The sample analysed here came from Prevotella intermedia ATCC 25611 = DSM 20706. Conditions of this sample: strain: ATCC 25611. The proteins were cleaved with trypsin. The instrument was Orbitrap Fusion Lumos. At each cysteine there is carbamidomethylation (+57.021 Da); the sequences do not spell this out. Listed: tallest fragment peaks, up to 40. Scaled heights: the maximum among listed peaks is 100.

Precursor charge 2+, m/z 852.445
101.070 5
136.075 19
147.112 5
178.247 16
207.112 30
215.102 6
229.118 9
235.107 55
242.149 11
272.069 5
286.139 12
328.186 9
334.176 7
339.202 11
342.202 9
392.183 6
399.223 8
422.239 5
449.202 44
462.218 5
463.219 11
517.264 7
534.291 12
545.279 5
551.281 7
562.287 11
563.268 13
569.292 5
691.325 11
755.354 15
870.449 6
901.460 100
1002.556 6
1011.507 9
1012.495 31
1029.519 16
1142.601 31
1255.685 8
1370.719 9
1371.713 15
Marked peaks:
101.070 imm Q
136.075 imm Y
147.112 y1
207.112 a2
215.102 int VD
229.118 int DI
235.107 b2
242.149 int LQ
286.139 int AVD
328.186 int VDI
334.176 b3
339.202 int LQP
342.202 int DIL
399.223 int AVDI
449.202 b4
462.218 y4
534.291 a5
562.287 b5
563.268 y5
569.292 int PIQTE
691.325 y6
901.460 y8
1011.507 y9-H2O
1012.495 y9-NH3
1029.519 y9
1142.601 y10
1255.685 y11
1370.719 y12
1371.713 b12
Likeliest peptide: YAVDILQPIQTEADK
Certainty: confident, 99%
PTMs: none
Explained intensity: 86%
Bond coverage: 11 of 14
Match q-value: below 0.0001
Order not fixed by the main ion series: Y1-A2, P8-I9, A13-D14